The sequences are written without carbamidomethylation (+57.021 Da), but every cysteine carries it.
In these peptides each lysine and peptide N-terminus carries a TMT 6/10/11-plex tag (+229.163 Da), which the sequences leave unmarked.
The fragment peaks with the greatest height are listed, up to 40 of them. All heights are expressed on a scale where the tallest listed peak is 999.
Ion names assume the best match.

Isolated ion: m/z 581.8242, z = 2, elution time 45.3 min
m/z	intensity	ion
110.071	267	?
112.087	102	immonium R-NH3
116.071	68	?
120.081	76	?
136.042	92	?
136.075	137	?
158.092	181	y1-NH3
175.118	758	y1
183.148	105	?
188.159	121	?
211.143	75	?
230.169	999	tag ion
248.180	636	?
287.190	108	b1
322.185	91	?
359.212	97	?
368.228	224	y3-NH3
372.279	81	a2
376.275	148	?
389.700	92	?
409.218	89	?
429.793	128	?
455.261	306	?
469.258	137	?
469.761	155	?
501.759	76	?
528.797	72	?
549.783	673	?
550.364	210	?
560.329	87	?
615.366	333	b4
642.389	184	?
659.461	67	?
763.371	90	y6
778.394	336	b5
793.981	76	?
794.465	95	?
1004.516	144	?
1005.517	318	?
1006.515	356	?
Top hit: GISQM(+31.99)PLR [90%]
PTMs: dioxidation on M5
Molecular formula: C46[13C]4H88N13[15N]O15S
Precursor error: -3.5 ppm
Matched intensity: 38%
Bond coverage: 5 of 7
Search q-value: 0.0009
Organism: Mus musculus
Precursor neutral mass: 1161.634 Da
Order not fixed by the main ion series: S3-Q4, P6-L7

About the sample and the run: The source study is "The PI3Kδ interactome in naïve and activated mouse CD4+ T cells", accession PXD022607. The sample is from Mus musculus. The sample: material: CD4+ T cell blasts; extract: streptavidin affinity purification; mixed: p110δ-AviTag vs control pull-down, unstimulated vs TCR-stimulated. Proteins were cut into peptides with trypsin. Instrument and fragmentation method: Q Exactive Plus, HCD.